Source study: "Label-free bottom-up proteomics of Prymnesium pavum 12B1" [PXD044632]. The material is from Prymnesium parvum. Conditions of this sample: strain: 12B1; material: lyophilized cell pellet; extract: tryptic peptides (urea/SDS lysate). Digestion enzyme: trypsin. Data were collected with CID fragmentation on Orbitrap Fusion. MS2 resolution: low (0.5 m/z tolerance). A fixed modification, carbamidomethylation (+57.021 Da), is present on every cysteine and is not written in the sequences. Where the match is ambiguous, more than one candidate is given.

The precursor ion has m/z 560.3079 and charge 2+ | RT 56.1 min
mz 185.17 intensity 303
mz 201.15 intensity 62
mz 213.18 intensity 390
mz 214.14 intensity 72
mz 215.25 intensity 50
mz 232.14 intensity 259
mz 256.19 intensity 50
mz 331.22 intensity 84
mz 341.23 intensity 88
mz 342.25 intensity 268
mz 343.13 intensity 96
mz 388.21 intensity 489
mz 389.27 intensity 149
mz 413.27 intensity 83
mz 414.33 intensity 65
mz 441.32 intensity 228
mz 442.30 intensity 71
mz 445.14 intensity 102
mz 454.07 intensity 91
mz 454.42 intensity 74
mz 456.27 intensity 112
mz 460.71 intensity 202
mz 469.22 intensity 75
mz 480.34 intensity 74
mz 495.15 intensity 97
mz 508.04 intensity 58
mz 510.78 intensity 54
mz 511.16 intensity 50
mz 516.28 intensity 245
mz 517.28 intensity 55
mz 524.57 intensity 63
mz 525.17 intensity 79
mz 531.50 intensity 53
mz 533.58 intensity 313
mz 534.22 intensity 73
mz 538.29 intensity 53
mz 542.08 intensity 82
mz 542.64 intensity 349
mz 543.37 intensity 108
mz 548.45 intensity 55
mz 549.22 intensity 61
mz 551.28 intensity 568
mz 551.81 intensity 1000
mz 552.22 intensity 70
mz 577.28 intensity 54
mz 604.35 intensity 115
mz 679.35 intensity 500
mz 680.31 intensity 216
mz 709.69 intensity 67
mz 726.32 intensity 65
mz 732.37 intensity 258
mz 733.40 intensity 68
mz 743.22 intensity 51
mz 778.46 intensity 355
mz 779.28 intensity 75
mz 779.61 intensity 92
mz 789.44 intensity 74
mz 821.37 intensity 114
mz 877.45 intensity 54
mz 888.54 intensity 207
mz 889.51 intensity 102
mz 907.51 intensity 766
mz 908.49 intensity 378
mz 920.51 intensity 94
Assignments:
232.14: y2 +GR
331.22: y3 +V
388.21: y4 +G
516.28: y5 +Q
679.35: y6 +Y
778.46: y7 +V
907.51: y8 +E
454.42: y8++
510.78: y9++ +I
213.18: b2 +VI
342.25: b3 +E
441.32: b4 +V
604.35: b5 +Y
732.37: b6 +Q
789.44: b7 +G
888.54: b8 +V
185.17: a2
413.27: a4
551.28: precursor-H2O++
389.27: y4 isotope
442.30: b4 isotope
517.28: y5 isotope
680.31: y6 isotope
733.40: b6 isotope
779.28: y7 isotope
908.49: y8 isotope
Leading candidate: VIEVYQGVGR, 0.99
Formula: C50H82N14O15 | Theoretical neutral mass: 1118.6084 Da | Error: -6.4 ppm | Explained intensity: 59% | Bonds covered: 8 of 9 | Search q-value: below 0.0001 | From protein: Bystin (AB1Y20_019335, A0AB34JUQ0) | Residues: 193-202 | Species: Prymnesium parvum | Measured neutral mass: 1118.601 Da | Residues the ladder does not order: G9-R10